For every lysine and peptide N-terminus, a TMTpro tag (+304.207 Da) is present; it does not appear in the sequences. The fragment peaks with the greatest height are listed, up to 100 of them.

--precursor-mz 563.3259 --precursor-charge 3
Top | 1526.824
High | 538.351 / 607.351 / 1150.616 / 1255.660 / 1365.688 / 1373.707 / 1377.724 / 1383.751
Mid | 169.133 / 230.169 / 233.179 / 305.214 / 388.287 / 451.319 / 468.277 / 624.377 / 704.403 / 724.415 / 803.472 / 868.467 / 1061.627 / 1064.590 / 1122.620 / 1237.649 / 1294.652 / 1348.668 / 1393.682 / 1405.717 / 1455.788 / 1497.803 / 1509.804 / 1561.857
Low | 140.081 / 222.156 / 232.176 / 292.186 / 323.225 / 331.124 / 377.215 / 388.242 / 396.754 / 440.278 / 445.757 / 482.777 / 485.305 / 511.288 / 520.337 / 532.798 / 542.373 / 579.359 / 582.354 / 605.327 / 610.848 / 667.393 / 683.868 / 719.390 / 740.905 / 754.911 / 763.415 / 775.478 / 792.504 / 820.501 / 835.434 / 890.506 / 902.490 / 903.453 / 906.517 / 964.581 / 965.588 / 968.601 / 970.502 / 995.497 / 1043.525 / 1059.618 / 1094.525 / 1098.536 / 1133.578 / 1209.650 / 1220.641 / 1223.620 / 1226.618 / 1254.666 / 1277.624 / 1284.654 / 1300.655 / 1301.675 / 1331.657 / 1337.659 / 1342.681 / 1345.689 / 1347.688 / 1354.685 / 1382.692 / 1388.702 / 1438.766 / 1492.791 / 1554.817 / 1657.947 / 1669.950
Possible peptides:
#1 YRPVSGGESK | 0.99
Modified residues: only the fixed ones
Formula: C62[13C]14H124N16[15N]4O22
Calculated monoisotopic mass: 1686.9550 Da
Precursor mass error: +0.5 ppm
Share of listed intensity explained: 31%
Bonds covered: 7 of 9
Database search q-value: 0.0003
From protein: Collagen alpha-1(XII) chain (Col12a1, Q60847)
Organism: Mus musculus
Order taken from the database: P3-V4, S5-G6
What each peak is: 607.35 is b2-NH3 | 1150.62 is b8 | 538.35 is y2 | 868.47 is y6 | 451.32 is y1 | 1064.59 is y8 | 624.38 is b2 | 468.28 is b1 | 305.21 is cleaved tag | 1122.62 is a8 | 1237.65 is b9 | 704.40 is b3-NH3 | 803.47 is b4-NH3 | 724.42 is y4 | 1209.65 is a9 | 667.39 is y3 | 610.85 is y9++ | 890.51 is b5-NH3 | 532.80 is y8++ | 820.50 is b4 | 440.28 is a1 | 792.50 is a4 | 511.29 is b7++ | 482.78 is b6++ | 445.76 is b5-NH3++ | 520.34 is y2-H2O | 331.12 is internal SGGE

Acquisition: Source organism: Mus musculus. Recorded for this sample: strain: C57BL/6J; genotype: wild type; mixed in run: ages 6, 15, 24 and 30 months. Enzymatic digestion was performed using trypsin. Data were collected on Orbitrap Fusion Lumos.